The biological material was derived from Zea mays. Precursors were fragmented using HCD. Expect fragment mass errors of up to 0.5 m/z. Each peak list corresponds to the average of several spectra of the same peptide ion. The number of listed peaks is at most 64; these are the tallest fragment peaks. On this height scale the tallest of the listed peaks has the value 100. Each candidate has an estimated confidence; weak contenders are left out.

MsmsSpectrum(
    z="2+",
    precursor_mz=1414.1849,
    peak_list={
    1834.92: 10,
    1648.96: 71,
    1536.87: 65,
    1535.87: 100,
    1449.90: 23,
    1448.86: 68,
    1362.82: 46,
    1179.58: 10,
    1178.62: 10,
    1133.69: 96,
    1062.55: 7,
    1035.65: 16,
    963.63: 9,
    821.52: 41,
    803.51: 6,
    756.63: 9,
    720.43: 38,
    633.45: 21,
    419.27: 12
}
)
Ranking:
  LSDMIGSSSDSVLSSGTAPITTSGAATSAR - good, 90%
Mods: none; Calculated mass: 2826.3553 Da; Bond coverage: 8 of 29
Peak labels: 419.27 (a(4)), 633.45 (y(7)), 720.43 (y(8)), 803.51 (y(9)-H2O), 821.52 (y(9)), 1035.65 (y(11)), 1062.55 (b(11)-H2O), 1179.58 (b(12)), 1448.86 (y(16)), 1449.90 (y(16)+i), 1535.87 (y(17)), 1536.87 (y(17)+i), 1648.96 (y(18)), 1834.92 (y(20))